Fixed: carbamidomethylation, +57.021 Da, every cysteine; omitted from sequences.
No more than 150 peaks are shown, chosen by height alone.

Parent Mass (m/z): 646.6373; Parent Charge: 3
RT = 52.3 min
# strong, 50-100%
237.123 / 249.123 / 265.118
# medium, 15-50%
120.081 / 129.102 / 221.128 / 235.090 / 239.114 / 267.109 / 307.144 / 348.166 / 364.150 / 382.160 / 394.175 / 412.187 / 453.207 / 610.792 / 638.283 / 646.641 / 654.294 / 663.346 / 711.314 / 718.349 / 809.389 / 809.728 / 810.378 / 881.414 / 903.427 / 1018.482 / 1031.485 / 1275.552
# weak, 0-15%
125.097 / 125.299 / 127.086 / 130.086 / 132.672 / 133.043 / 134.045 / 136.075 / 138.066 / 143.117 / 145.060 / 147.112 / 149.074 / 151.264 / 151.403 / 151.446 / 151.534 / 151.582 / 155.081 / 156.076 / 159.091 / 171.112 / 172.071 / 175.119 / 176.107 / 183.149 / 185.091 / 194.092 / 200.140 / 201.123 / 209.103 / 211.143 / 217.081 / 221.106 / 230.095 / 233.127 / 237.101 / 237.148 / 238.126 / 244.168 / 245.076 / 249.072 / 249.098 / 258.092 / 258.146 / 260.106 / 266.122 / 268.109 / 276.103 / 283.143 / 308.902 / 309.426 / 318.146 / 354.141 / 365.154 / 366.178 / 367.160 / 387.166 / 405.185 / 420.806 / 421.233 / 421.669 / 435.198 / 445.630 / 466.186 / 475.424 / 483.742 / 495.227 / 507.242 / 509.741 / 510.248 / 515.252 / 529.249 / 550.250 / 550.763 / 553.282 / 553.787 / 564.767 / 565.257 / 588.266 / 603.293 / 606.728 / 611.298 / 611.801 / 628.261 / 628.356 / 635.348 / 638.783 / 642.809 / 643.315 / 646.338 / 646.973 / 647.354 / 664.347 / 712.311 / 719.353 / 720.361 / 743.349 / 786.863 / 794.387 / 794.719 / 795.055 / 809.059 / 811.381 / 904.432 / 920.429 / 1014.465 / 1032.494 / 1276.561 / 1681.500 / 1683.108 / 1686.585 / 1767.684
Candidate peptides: {"HEVSPLPCHAVGPYSCK": "firm, 99%"}
Modified residues: only the fixed ones
Elemental formula: C84H128N24O25S2
Explained intensity: 38%
Observed mass: 1936.890 Da
Assignments:
ion	m/z
y1-H2O	129.102
y1-NH3	130.086
C(cam) immonium	133.043
C(cam) immonium iso1	134.045
Y immonium	136.075
y1	147.112
a2	239.114
b2-H2O	249.098
b2	267.109
b2 iso1	268.109
y2	307.144
int. GPY	318.146
b3-H2O	348.166
b3	366.178
y3	394.175
b4-H2O	435.198
b4	453.207
int. PCHA	466.186
y9(2+)	509.741
y9(2+) iso1	510.248
b9(2+)	529.249
b10(2+)	564.767
int. PCHAV	565.257
a6	635.348
y11(2+)	638.283
y11(2+) iso1	638.783
b12(2+)	642.809
b12(2+) iso1	643.315
precursor(3+)	646.641
precursor(3+) iso1	646.973
y5	654.294
b6	663.346
b6 iso1	664.347
y6	711.314
y6 iso1	712.311
y13(2+)	743.349
y14(2+)	786.863
y7	810.378
y7 iso1	811.381
y8	881.414
b8	920.429
y9	1018.482
y11	1275.552
y11 iso1	1276.561

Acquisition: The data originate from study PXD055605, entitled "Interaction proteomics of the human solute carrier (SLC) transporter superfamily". Biological source: Homo sapiens. Proteins were cut into peptides with trypsin. Data were collected with HCD fragmentation on Q Exactive.